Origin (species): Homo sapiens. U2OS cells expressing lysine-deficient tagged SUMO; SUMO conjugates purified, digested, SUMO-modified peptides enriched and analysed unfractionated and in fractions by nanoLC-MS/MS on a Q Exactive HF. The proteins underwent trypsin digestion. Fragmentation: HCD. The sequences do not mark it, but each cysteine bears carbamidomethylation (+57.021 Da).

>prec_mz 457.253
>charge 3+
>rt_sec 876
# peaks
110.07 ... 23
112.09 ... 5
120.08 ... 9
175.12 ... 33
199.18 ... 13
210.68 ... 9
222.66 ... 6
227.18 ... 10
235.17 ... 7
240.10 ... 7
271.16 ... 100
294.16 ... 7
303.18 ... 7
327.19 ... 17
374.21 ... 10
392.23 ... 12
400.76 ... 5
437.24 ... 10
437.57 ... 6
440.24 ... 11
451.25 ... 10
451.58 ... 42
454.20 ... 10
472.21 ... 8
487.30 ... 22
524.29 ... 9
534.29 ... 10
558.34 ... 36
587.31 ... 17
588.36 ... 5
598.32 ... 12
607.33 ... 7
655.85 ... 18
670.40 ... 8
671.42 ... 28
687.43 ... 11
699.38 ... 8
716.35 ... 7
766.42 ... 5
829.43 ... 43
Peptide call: RRLDLEFHQR - 99%
PTMs: none; Chemical formula: C59H96N22O16; Explained intensity: 59%; Cleavages seen: 7 of 9; Neutral mass: 1368.737 Da
What each peak is: 175.12 is y1; 303.18 is y2; 440.24 is y3; 587.31 is y4; 294.16 is y4²⁺; 716.35 is y5; 829.43 is y6; 607.33 is y9²⁺; 271.16 is b4²⁺; 392.23 is b6²⁺; 534.29 is b8²⁺; 598.32 is b9²⁺; 524.29 is b4-NH3; 766.42 is b6-NH3; 451.25 is prec-H2O³⁺; 451.58 is prec-NH3³⁺; 110.07 is Imm-H; 112.09 is Imm-R-NH3; 120.08 is Imm-F